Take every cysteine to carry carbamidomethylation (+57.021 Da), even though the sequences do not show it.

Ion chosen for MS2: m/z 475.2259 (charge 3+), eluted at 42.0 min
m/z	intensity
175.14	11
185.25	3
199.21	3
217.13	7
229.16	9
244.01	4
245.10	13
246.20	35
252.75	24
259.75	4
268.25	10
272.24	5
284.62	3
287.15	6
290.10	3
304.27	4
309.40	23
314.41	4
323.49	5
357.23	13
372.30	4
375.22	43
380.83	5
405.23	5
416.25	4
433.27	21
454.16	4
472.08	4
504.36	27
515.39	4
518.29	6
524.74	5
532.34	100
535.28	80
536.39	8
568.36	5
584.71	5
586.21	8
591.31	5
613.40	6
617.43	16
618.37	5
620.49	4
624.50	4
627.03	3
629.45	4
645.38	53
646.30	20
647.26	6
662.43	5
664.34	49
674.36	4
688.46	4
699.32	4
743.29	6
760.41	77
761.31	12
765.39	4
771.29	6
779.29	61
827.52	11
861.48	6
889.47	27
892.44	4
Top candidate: FREVLDECEAR [0.99]
Formula: C59H94N18O21S
Matched intensity: 73%
Cleavages seen: 9 of 10
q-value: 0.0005
Protein's organism: Pogona vitticeps
Observed mass: 1422.656 Da
Peaks accounted for:
175.14 → y1
229.16 → y2-NH3
246.20 → y2
268.25 → y4++
287.15 → b2-NH3
304.27 → b2
357.23 → y3-H2O
375.22 → y3
380.83 → b6++
405.23 → a3
416.25 → b3-NH3
433.27 → b3
504.36 → a4
532.34 → b4
535.28 → y4
536.39 → y4 isotope
645.38 → b5
646.30 → b5 isotope
664.34 → y5
760.41 → b6
761.31 → b6 isotope
779.29 → y6
889.47 → b7
892.44 → y7

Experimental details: The sample was obtained from Pogona vitticeps. The protease here was trypsin. Spectra from Orbitrap Fusion Lumos. The fragment scans are low resolution (about ±0.5 m/z).